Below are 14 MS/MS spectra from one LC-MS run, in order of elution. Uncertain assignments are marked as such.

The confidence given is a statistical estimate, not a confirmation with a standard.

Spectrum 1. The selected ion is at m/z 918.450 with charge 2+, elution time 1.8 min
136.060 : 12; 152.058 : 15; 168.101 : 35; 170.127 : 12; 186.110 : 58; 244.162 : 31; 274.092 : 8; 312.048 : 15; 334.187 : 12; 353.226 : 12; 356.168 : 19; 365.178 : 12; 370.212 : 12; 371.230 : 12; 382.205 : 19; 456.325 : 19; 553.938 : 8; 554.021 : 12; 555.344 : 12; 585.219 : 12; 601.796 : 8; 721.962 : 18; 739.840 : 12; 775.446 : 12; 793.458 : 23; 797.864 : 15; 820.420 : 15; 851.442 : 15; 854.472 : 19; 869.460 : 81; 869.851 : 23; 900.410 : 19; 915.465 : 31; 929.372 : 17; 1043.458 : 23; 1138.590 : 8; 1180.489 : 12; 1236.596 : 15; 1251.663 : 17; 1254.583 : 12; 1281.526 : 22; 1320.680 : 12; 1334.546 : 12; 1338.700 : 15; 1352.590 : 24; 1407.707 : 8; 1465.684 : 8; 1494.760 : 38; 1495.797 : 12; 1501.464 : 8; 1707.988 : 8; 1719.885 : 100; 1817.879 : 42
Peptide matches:
#1 KLEIATHNSGSLSSS(+79.97)PK: 0.85
#2 KLEIATHNSGSLSS(+79.97)SPK: 0.10
Theoretical neutral mass: 1834.8826 Da
Explained intensity: 38%
Bond coverage: 10 of 16
Ion assignments, assuming the first: {"y2": 244.162, "b3": 371.230, "b5": 555.344, "y5": 585.219, "b7-H2O": 775.446, "b7": 793.458, "y15++": 797.864, "prec-H3PO4++": 869.460, "y10": 1043.458, "b11": 1138.590, "y11": 1180.489, "b12": 1251.663, "y13-H3PO4": 1254.583, "y12": 1281.526, "b13-H2O": 1320.680, "b13": 1338.700, "y13": 1352.590, "b14-H2O": 1407.707, "y14": 1465.684, "b15-H3PO4": 1494.760}

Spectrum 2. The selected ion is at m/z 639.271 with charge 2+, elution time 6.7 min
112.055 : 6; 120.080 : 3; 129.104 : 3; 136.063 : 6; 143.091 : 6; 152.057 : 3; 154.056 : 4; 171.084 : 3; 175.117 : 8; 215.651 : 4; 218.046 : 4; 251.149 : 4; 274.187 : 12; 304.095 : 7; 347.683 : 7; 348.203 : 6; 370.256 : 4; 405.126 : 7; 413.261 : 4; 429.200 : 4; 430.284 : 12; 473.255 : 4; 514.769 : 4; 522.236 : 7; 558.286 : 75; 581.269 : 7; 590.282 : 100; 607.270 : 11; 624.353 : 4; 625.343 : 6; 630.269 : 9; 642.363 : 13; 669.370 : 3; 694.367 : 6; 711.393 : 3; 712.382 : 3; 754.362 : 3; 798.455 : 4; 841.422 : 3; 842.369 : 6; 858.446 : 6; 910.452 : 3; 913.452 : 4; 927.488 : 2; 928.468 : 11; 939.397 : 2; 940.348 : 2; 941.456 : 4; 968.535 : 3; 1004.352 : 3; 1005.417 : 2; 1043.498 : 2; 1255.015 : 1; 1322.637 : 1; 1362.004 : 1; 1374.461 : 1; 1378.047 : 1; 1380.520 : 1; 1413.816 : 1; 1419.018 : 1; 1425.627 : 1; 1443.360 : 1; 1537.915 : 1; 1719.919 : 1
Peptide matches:
#1 SM(+15.99)SFS(+79.97)PDRVR: 0.98
Theoretical neutral mass: 1276.5271 Da
Explained intensity: 48%
Bond coverage: 5 of 9
Ion assignments: {"imm F": 120.080, "y1": 175.117, "y2": 274.187, "b3-H2O": 304.095, "y3-NH3": 413.261, "y3": 430.284, "y8-H3PO4++": 473.255, "y8++": 522.236, "prec-H3PO4++": 590.282, "prec-CH4SO++": 607.270, "y5-H2O": 624.353, "y5-NH3": 625.343, "prec-H2O++": 630.269, "y5": 642.363, "y6-H3PO4": 711.393, "y7-H3PO4": 858.446, "y7-NH3": 939.397, "b8-CH4SO": 940.348, "b8": 1004.352}

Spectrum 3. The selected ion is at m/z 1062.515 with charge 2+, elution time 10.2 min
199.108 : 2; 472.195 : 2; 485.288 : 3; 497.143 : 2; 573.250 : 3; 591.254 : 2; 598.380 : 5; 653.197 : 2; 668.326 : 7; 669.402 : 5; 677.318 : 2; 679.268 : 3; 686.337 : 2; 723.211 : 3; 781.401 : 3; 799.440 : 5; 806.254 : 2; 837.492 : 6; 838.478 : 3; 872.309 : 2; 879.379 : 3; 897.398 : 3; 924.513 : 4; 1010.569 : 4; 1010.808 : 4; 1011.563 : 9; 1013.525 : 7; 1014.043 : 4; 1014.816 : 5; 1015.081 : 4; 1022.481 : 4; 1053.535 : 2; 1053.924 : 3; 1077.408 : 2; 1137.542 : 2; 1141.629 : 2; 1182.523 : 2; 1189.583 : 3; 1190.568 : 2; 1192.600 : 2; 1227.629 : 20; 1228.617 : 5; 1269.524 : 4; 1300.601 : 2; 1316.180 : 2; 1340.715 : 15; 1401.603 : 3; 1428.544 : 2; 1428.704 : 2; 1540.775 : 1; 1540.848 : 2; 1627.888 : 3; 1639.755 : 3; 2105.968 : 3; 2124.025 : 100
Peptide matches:
#1 S(+79.97)LSESSIISESSPAALGPVGR: 0.70
#2 SLS(+79.97)ESSIISESSPAALGPVGR: 0.20
#3 SLSES(+79.97)SIISESSPAALGPVGR: 0.10
Ion assignments, assuming the first: {"y5": 485.288, "b6-H3PO4": 573.250, "y7": 669.402, "b7-H3PO4": 686.337, "y9": 837.492, "b8-H2O": 879.379, "b8": 897.398, "y10": 924.513, "y11": 1011.563, "prec-H3PO4++": 1013.525, "y13": 1227.629, "b12-H2O": 1269.524, "y14": 1340.715, "b15-H3PO4": 1428.704, "y16": 1540.848, "y17": 1627.888, "b16": 1639.755, "prec": 2124.025}

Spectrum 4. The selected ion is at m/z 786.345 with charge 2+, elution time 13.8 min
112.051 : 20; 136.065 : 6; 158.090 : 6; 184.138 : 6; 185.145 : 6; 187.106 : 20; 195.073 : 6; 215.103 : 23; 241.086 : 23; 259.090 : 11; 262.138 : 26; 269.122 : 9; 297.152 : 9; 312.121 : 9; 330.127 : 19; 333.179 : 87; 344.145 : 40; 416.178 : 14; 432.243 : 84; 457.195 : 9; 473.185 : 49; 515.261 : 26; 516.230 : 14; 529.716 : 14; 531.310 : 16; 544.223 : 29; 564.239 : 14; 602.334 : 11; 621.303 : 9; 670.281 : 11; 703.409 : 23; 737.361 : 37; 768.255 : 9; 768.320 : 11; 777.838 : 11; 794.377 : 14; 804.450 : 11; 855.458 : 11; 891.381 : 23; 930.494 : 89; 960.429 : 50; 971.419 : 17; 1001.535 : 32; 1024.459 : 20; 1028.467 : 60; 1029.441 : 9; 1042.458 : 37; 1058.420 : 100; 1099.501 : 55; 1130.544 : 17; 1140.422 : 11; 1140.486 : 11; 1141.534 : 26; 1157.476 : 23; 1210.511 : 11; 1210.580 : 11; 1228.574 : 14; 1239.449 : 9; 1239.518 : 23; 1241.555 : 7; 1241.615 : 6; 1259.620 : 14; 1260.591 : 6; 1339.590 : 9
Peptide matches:
#1 DVEEAGS(+79.97)TTAVVADK: 0.90
#2 DVEEAGST(+79.97)TAVVADK: 0.05
Theoretical neutral mass: 1570.6764 Da
Explained intensity: 61%
Bond coverage: 10 of 14
Ion assignments, assuming the first: {"a2": 187.106, "b2": 215.103, "int EE": 259.090, "y2": 262.138, "int EEA-H2O": 312.121, "int EEA": 330.127, "y3": 333.179, "b3": 344.145, "y4": 432.243, "b4": 473.185, "a5": 516.230, "y5": 531.310, "b5": 544.223, "b7-H3PO4": 670.281, "y7": 703.409, "prec-H3PO4++": 737.361, "b7": 768.255, "prec-NH3++": 777.838, "y8": 804.450, "y10-H3PO4": 930.494, "y11-H3PO4": 1001.535, "y10": 1028.467, "b11-H3PO4": 1042.458, "y11": 1099.501, "b12-H3PO4": 1141.534, "y12-H2O": 1210.511, "b12": 1239.518, "y13-H3PO4": 1259.620, "y13-H2O": 1339.590}

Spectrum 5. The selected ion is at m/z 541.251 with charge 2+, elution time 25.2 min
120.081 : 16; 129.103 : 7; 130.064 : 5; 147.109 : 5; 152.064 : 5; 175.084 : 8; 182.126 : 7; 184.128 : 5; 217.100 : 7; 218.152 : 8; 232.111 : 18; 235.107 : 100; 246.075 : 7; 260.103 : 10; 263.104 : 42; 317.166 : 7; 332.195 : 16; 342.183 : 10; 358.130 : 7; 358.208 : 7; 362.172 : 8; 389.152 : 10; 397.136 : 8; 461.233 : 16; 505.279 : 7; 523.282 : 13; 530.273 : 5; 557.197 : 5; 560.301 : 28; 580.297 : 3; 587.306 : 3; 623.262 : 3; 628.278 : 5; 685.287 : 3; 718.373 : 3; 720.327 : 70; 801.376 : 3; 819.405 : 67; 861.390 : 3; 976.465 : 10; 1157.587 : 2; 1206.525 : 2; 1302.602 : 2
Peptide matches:
#1 DFVC(+57.02)VENAK: 0.99
Theoretical neutral mass: 1080.4910 Da
Explained intensity: 68%
Bond coverage: 6 of 8
Ion assignments: {"imm F": 120.081, "y1-H2O": 129.103, "y2": 218.152, "a2": 235.107, "b2": 263.104, "y3": 332.195, "b3": 362.172, "int C(+57.02)VE": 389.152, "y4": 461.233, "y5": 560.301, "y6": 720.327, "y7": 819.405}

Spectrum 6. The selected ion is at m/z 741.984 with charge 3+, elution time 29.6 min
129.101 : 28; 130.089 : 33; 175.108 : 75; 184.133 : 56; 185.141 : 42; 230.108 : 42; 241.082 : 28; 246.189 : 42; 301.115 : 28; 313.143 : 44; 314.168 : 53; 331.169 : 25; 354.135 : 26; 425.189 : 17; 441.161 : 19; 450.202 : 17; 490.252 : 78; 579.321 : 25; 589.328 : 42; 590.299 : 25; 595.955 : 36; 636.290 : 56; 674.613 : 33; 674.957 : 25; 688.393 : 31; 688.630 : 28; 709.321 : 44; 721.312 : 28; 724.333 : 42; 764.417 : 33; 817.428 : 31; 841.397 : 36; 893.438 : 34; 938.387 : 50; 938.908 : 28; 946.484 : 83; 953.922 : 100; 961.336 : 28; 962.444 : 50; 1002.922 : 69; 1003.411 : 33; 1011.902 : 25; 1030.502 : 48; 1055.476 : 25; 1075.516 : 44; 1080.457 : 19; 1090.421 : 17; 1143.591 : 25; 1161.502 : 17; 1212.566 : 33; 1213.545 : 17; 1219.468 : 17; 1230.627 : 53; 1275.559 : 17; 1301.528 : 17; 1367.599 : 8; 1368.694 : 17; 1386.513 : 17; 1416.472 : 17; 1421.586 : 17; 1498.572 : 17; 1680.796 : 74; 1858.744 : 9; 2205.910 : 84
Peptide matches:
#1 TTQEES(+79.97)QQHEEEVVDEVK: 0.75
#2 TT(+79.97)QEESQQHEEEVVDEVK: 0.10
#3 T(+79.97)TQEESQQHEEEVVDEVK: 0.05
Ion assignments, assuming the first: {"y1-H2O": 129.101, "a2": 175.108, "y4": 490.252, "y5": 589.328, "y16+++": 674.613, "y6": 688.393, "prec-H3PO4+++": 709.321, "y7": 817.428, "y15-H2O++": 938.387, "y8": 946.484, "y16-H3PO4++": 962.444, "y16-NH3++": 1002.922, "y9": 1075.516, "y10": 1212.566}

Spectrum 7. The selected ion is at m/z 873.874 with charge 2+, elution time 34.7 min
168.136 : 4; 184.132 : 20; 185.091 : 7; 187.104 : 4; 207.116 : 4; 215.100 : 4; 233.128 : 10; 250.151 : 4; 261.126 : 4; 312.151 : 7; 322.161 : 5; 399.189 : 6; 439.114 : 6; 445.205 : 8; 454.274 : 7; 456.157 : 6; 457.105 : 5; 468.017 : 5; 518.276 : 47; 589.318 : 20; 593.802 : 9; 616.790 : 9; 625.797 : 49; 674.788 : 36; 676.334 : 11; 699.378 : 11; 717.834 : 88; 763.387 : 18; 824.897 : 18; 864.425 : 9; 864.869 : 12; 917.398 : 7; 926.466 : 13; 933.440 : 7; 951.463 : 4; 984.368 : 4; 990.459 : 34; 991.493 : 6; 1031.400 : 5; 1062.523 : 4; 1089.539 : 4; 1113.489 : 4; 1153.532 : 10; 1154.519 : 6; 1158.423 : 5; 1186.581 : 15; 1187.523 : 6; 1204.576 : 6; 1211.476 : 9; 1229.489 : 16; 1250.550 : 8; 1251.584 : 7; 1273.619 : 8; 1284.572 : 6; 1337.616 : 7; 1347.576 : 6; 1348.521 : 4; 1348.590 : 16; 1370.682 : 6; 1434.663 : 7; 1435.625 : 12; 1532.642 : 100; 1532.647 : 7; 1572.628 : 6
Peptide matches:
#1 DVPSPYGS(+79.97)TSSAPVM(+15.99)R: 0.98
Theoretical neutral mass: 1745.7332 Da
Explained intensity: 59%
Bond coverage: 10 of 15
Ion assignments: {"int PS": 185.091, "a2": 187.104, "b2": 215.100, "int PY-CO": 233.128, "int PY": 261.126, "b3": 312.151, "y2": 322.161, "b4": 399.189, "y4": 518.276, "y5": 589.318, "y12-H3PO4++": 625.797, "y12++": 674.788, "y6": 676.334, "y7-CH4SO": 699.378, "y14-H3PO4++": 717.834, "y7": 763.387, "prec-H3PO4++": 824.897, "y8": 864.425, "prec-H2O++": 864.869, "y9-H3PO4": 933.440, "b9": 984.368, "y10-H3PO4": 990.459, "y11-H3PO4": 1153.532, "b11": 1158.423, "b12-H2O": 1211.476, "b12": 1229.489, "y12-CH4SO": 1284.572, "y13-H3PO4": 1337.616, "y14-H3PO4": 1434.663, "y14": 1532.647, "b15": 1572.628}

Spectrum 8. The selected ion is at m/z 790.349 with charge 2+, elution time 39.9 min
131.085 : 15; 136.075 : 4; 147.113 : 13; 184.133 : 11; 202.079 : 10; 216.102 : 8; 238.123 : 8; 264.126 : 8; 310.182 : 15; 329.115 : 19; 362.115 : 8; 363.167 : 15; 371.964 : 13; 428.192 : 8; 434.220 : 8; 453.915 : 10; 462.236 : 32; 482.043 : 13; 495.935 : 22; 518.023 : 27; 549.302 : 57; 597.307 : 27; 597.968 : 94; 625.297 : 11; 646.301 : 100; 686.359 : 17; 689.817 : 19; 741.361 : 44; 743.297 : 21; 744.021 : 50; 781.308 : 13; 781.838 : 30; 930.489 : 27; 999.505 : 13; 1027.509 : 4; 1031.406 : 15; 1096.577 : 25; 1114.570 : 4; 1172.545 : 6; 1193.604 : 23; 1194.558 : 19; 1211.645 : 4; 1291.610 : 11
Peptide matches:
#1 NSSPPS(+79.97)PFHPAAYK: 0.99
Theoretical neutral mass: 1578.6868 Da
Explained intensity: 56%
Bond coverage: 8 of 13
Ion assignments: {"imm Y": 136.075, "y1": 147.113, "b2": 202.079, "y2": 310.182, "int PPS(+79.97)": 362.115, "y5": 549.302, "y11-H3PO4++": 597.307, "y11++": 646.301, "y6": 686.359, "y12++": 689.817, "prec-H3PO4++": 741.361, "int PPS(+79.97)PFH": 743.297, "prec-NH3++": 781.838, "y8": 930.489, "y9-H3PO4": 999.505, "b9": 1031.406, "y10-H3PO4": 1096.577, "b12-H3PO4": 1172.545, "y11-H3PO4": 1193.604, "y10": 1194.558, "y11": 1291.610}

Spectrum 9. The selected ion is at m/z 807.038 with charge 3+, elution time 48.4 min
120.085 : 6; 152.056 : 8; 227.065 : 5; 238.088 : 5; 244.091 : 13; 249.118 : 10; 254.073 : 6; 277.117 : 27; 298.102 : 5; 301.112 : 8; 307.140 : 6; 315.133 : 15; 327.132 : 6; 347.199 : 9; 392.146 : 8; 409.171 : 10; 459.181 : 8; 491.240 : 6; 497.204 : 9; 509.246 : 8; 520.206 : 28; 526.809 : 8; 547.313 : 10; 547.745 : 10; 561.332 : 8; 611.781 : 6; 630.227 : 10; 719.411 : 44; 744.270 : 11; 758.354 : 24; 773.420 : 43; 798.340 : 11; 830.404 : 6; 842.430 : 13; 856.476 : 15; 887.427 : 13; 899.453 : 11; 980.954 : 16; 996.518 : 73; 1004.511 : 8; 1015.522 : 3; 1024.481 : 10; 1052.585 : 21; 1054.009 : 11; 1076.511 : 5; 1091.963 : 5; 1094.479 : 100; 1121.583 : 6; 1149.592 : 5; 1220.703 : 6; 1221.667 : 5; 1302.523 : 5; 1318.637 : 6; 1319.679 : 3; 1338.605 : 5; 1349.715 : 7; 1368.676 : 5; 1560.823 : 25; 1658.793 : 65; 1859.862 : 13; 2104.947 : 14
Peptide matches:
#1 ANEGSTSNPDQVS(+79.97)PVHSATTALR: 0.90
Theoretical neutral mass: 2418.0813 Da
Explained intensity: 34%
Bond coverage: 10 of 22
Ion assignments: {"b3-NH3": 298.102, "int NEG": 301.112, "b3": 315.133, "int NPD": 327.132, "b5": 459.181, "y5": 561.332, "b7-NH3": 630.227, "y7": 719.411, "b8-NH3": 744.270, "y8": 856.476, "y18++": 980.954, "y19++": 1024.481, "y10": 1052.585, "y12": 1318.637, "y15-H3PO4": 1560.823, "y15": 1658.793, "y17": 1859.862, "y20": 2104.947}

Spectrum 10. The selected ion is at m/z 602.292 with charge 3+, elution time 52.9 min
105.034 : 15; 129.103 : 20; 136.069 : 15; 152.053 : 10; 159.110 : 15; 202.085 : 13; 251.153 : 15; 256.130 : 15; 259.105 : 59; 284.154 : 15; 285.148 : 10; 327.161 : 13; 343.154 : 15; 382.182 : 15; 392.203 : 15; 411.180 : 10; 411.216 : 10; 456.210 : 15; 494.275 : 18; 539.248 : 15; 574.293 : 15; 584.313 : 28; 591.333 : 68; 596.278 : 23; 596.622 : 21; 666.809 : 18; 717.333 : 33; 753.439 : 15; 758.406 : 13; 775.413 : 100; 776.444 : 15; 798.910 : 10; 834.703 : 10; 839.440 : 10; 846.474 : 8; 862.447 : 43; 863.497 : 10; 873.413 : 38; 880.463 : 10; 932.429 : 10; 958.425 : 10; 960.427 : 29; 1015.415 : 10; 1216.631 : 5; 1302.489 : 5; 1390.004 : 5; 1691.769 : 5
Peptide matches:
#1 SNGLTTASLSPSPS(+79.97)LHR: 0.95
#2 SNGLTTASLSPS(+79.97)PSLHR: 0.05
Theoretical neutral mass: 1803.8516 Da
Explained intensity: 57%
Bond coverage: 7 of 16
Ion assignments, assuming the first: {"b2": 202.085, "int LH": 251.153, "b3": 259.105, "b5-NH3": 456.210, "y4-H3PO4": 494.275, "b6": 574.293, "y5-H3PO4": 591.333, "prec-H2O+++": 596.278, "prec-NH3+++": 596.622, "y12++": 666.809, "y13++": 717.333, "y7-H3PO4": 775.413, "y8-H3PO4": 862.447, "y7": 873.413, "y8": 960.427}

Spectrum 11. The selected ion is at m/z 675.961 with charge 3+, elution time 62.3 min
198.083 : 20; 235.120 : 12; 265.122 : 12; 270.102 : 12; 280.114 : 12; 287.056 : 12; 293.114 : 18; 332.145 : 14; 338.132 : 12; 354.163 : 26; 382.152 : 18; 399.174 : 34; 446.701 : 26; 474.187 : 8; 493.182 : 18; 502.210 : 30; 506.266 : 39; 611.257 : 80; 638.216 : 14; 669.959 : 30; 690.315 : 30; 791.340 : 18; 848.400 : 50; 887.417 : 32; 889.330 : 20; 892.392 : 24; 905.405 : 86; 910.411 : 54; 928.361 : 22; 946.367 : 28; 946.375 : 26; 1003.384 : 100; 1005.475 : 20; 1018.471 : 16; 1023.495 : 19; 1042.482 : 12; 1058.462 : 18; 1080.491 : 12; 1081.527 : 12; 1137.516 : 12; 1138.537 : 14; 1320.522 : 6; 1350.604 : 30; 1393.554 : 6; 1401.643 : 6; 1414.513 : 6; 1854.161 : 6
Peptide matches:
#1 FNHPDPTTIGGTDS(+79.97)PSFR: 0.90
Theoretical neutral mass: 2024.8629 Da
Explained intensity: 68%
Bond coverage: 7 of 17
Ion assignments: {"int HP": 235.120, "b3-NH3": 382.152, "b3": 399.174, "b8-H2O++": 446.701, "y9-H2O++": 493.182, "y4": 506.266, "b5": 611.257, "prec-H2O+++": 669.959, "y6-H3PO4": 690.315, "b7-H2O": 791.340, "y8-H3PO4": 848.400, "y7": 889.330, "b8-H2O": 892.392, "y9-H3PO4": 905.405, "b8": 910.411, "y8-H2O": 928.361, "y8": 946.367, "y9": 1003.384, "b9-H2O": 1005.475, "y10-H3PO4": 1018.471, "b9": 1023.495, "b10": 1080.491, "b11": 1137.516}

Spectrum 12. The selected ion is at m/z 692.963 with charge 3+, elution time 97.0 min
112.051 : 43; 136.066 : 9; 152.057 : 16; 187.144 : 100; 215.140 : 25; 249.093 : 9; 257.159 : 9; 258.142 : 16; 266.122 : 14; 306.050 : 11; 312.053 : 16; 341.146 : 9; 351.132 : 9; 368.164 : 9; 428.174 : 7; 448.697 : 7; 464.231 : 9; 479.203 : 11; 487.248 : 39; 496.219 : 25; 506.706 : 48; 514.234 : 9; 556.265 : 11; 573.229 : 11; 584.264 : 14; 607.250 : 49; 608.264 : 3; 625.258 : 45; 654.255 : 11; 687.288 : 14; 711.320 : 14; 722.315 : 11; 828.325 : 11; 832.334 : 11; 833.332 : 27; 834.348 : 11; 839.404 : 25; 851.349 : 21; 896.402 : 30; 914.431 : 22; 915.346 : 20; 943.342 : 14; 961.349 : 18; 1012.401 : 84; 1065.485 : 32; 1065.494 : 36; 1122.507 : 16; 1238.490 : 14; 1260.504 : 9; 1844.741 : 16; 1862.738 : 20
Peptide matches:
#1 TLETEHQPEPSSSS(+79.97)PDQK: 0.85
#2 something unlisted: 0.15
Theoretical neutral mass: 2075.8685 Da
Explained intensity: 52%
Bond coverage: 8 of 17
Ion assignments: {"a2": 187.144, "b2": 215.140, "y2-NH3": 258.142, "int PDQ": 341.146, "y4": 487.248, "int TEHQ": 496.219, "y9++": 506.706, "b5-H2O": 556.265, "y5": 654.255, "prec-NH3+++": 687.288, "b6": 711.320, "y7": 828.325, "b7": 839.404, "y9-H3PO4": 914.431, "y8": 915.346, "y9": 1012.401, "b9": 1065.485, "y11": 1238.490, "y16-H2O": 1844.741, "y16": 1862.738}

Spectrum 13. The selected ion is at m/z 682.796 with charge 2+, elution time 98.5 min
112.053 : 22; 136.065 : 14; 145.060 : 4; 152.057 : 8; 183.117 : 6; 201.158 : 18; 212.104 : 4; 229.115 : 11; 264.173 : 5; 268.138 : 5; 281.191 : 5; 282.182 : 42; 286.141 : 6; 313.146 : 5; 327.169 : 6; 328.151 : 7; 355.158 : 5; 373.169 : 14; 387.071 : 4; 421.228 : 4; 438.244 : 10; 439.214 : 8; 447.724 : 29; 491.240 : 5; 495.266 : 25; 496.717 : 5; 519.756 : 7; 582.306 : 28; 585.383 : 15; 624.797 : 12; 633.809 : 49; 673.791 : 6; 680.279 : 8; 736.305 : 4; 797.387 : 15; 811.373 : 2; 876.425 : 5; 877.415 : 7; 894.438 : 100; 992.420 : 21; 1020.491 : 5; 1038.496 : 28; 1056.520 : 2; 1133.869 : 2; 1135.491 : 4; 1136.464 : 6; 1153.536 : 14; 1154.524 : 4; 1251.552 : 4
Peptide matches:
#1 LDGSPNTSGPPS(+79.97)R: 0.98
Theoretical neutral mass: 1363.5769 Da
Explained intensity: 65%
Bond coverage: 4 of 12
Ion assignments: {"int GS": 145.060, "int PN": 212.104, "b2": 229.115, "b3": 286.141, "b4-H2O": 355.158, "b4": 373.169, "y4-H3PO4": 438.244, "y9-H3PO4++": 447.724, "y10-H3PO4++": 491.240, "y5-H3PO4": 495.266, "y9++": 496.717, "y11-H3PO4++": 519.756, "y6-H3PO4": 582.306, "prec-H3PO4++": 633.809, "prec-H2O++": 673.791, "y6": 680.279, "y8-H3PO4": 797.387, "b9-H2O": 811.373, "y9-H3PO4": 894.438, "y9": 992.420, "y11-H3PO4": 1038.496, "y11": 1136.464, "y12-H3PO4": 1153.536}

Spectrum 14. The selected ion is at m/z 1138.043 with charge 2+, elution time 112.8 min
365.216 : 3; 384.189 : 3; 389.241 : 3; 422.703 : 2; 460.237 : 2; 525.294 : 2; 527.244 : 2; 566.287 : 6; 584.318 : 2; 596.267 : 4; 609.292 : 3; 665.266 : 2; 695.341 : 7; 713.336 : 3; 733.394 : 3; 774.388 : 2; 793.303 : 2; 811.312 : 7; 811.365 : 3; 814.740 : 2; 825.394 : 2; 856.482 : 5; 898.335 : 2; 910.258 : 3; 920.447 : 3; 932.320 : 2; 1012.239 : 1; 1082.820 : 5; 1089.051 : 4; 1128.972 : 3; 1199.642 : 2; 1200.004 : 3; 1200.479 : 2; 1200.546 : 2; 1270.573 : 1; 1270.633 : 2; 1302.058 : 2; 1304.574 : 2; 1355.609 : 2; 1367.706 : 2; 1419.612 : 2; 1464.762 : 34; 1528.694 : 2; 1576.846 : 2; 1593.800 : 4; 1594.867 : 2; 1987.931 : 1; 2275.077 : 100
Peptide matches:
#1 VSSQS(+79.97)IEPPAVEDPQIELEK: 0.35
#2 VS(+79.97)SQSIEPPAVEDPQIELEK: 0.30
#3 VSS(+79.97)QSIEPPAVEDPQIELEK: 0.25
Ion assignments, assuming the first: {"int PPAV": 365.216, "b4-H2O": 384.189, "y3": 389.241, "int PPAVED": 609.292, "b6-NH3": 665.266, "b7-H3PO4": 713.336, "b7-H2O": 793.303, "b7": 811.312, "y7": 856.482, "prec-H3PO4++": 1089.051, "y11": 1270.633, "b12": 1304.574, "y12": 1367.706, "b13": 1419.612, "y13": 1464.762, "y14": 1593.800, "prec": 2275.077}

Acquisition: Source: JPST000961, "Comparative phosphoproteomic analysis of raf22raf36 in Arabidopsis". The sample analysed here came from Arabidopsis thaliana. Phosphopeptide-enriched protein digests from Arabidopsis plants analysed by LC-MS/MS on a TripleTOF 5600. The peptides come from proteins digested with trypsin. Mass spectrometer: TripleTOF 5600.